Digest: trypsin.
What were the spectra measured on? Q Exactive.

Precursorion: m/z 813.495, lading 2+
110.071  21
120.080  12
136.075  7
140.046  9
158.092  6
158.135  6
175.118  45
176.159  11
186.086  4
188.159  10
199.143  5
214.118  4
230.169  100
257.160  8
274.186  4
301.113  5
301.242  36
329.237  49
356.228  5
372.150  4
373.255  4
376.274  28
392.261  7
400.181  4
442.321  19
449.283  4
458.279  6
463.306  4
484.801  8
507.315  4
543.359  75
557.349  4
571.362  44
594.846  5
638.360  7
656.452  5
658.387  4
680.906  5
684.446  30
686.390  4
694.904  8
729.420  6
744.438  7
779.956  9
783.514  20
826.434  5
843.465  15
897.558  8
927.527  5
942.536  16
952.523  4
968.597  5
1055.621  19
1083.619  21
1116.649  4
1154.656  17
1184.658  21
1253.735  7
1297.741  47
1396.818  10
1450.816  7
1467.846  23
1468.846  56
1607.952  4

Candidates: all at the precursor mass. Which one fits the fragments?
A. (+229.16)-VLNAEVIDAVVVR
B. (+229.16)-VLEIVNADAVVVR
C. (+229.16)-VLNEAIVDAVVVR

Pick B, (+229.16)-VLEIVNADAVVVR.

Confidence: confident, 99%
Matched peaks: 158.092 [y1-NH3+], 175.118 [y1+], 186.086 [int. NA], 199.143 [int. VV], 214.118 [int. VN], 230.169 [tag ion], 257.160 [y2-NH3+], 274.186 [y2+], 301.113 [int. NAD], 301.242 [a1+], 329.237 [b1+], 356.228 [y3-NH3+], 372.150 [int. NADA], 373.255 [y3+], 400.181 [int. VNAD], 442.321 [b2+], 543.359 [y5+], 571.362 [b3+], 656.452 [a4+], 658.387 [y6+], 684.446 [b4+], 729.420 [y7+], 783.514 [b5+], 826.434 [y8-NH3+], 843.465 [y8+], 897.558 [b6+], 942.536 [y9+], 968.597 [b7+], 1055.621 [y10+], 1083.619 [b8+], 1154.656 [b9+], 1184.658 [y11+], 1253.735 [b10+], 1297.741 [y12+]